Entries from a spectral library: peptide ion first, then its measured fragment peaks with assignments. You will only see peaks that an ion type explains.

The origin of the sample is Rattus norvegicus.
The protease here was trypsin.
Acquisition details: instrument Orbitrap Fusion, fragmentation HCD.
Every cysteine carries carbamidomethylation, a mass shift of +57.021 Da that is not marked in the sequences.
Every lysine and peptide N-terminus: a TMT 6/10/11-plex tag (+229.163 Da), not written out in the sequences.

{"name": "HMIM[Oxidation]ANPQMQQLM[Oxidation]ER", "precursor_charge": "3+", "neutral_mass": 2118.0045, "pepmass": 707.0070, "peak_list": [[158.092,88,"y1-NH3"],[175.119,311,"y1"],[226.118,327,"internal PQ"],[230.170,909,"whole tag"],[306.181,225,"b3 2+"],[339.234,163,"a1"],[357.159,85,"internal PQM"],[367.230,775,"b1"],[379.698,509,"b4 2+"],[387.199,116,"y3-CH4SO"],[470.274,114,"a2"],[485.217,82,"internal PQMQ"],[498.270,999,"b2"],[500.283,160,"y4-CH4SO"],[583.359,106,"a3"],[611.354,557,"b3"],[628.340,171,"y5-CH4SO"],[685.673,314,"parent-CH4SO 3+"],[694.391,180,"b4-CH4SO"],[756.400,253,"y6-CH4SO"],[758.390,123,"b4"],[765.427,115,"b5-CH4SO"],[820.398,94,"y6"],[879.471,159,"b6-CH4SO"],[887.439,486,"y7-CH4SO"],[943.469,93,"b6"],[951.437,90,"y7"],[1015.499,127,"y8-CH4SO"],[1112.550,357,"y9-CH4SO"]]}
Match confidence: good, 85%
Other candidates: HMIM[Oxidation]ANPQM[Oxidation]QQLMER, speculative, 10%

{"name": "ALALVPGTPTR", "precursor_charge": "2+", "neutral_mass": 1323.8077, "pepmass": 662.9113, "peak_list": [[155.081,88,"internal PG"],[158.092,79,"y1-NH3"],[171.113,105,"internal TP-CO"],[175.119,299,"y1"],[199.107,147,"internal TP"],[230.170,861,"whole tag"],[256.129,147,"internal PGT"],[259.140,116,"y2-NH3"],[273.212,308,"a1"],[301.207,588,"b1"],[356.193,428,"y3-NH3"],[373.220,165,"y3"],[386.297,144,"a2"],[414.292,499,"b2"],[457.334,85,"a3"],[485.329,999,"b3"],[570.418,111,"a4"],[598.413,909,"b4"],[611.315,231,"y6-NH3"],[628.341,449,"y6"],[697.481,448,"b5"],[727.410,111,"y7"],[840.494,105,"y8"],[911.531,192,"y9"],[1024.615,169,"y10"]]}
Match confidence: firm, 99%

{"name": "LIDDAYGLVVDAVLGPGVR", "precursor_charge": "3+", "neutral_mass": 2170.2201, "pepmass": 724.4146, "peak_list": [[136.076,280,"immonium Y"],[175.119,98,"y1"],[230.170,127,"whole tag"],[286.140,73,"internal VDA"],[343.254,73,"b1"],[411.235,108,"y4-NH3"],[428.262,143,"y4"],[456.339,69,"b2"],[468.256,145,"y5-NH3"],[485.283,470,"y5"],[571.366,83,"b3"],[598.367,264,"y6"],[686.393,338,"b4"],[697.435,125,"y7"],[757.430,532,"b5"],[768.472,275,"y8"],[883.499,245,"y9"],[892.498,58,"a6"],[920.492,161,"b6"],[977.514,999,"b7"],[982.567,256,"y10"],[1062.603,81,"a8"],[1081.635,92,"y11"],[1090.598,360,"b8"],[1189.665,65,"b9"]]}
Match confidence: firm, 99%

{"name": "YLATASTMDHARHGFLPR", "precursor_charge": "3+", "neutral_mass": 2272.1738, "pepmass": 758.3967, "peak_list": [[120.081,84,"immonium F"],[136.076,78,"immonium Y"],[175.119,178,"y1"],[195.088,120,"internal HG"],[209.103,95,"internal HA"],[230.170,999,"whole tag"],[255.145,199,"y2-NH3"],[272.172,181,"y2"],[342.156,227,"internal HGF"],[365.239,176,"a1"],[393.234,260,"b1"],[455.240,161,"internal HGFL"],[506.319,215,"b2"],[577.355,274,"b3"],[589.346,255,"y5"],[660.392,95,"b4-H2O"],[678.403,272,"b4"],[726.405,363,"y6"],[731.429,62,"b5-H2O"],[749.440,144,"b5"],[818.459,127,"b6-H2O"],[836.472,105,"b6"],[919.510,78,"b7-H2O"],[937.512,103,"b7"],[1183.588,251,"b9"]]}
Match confidence: firm, 99%

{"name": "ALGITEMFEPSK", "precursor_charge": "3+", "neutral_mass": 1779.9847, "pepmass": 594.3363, "peak_list": [[120.081,664,"immonium F"],[230.170,999,"whole tag"],[376.276,569,"y1"],[443.318,99,"a3"],[463.308,232,"y2"],[471.312,656,"b3"],[556.402,87,"a4"],[560.360,361,"y3"],[584.396,307,"b4"],[685.443,95,"b5"],[814.485,305,"b6"],[945.524,82,"b7"]]}
Match confidence: good, 95%

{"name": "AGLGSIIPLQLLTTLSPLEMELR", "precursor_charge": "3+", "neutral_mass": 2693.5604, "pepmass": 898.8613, "peak_list": [[175.119,180,"y1"],[183.149,320,"internal IP-CO"],[185.092,117,"internal SP"],[211.144,247,"internal IP"],[215.139,76,"internal LT"],[230.170,519,"whole tag"],[242.150,83,"internal LQ"],[288.203,171,"y2"],[301.207,84,"b1"],[339.203,631,"internal PLQ"],[340.187,98,"internal PLE"],[452.286,180,"internal IPLQ"],[528.334,128,"b4"],[548.287,118,"y4"],[597.353,127,"b5-H2O"],[600.271,77,"internal PLEME"],[615.367,505,"b5"],[700.456,251,"a6"],[710.442,97,"b6-H2O"],[728.451,925,"b6"],[841.535,999,"b7"],[887.466,288,"y7"],[974.499,295,"y8"],[1087.583,135,"y9"],[1179.732,108,"b10"],[1188.626,145,"y10"],[1289.682,152,"y11"]]}
Match confidence: firm, 99%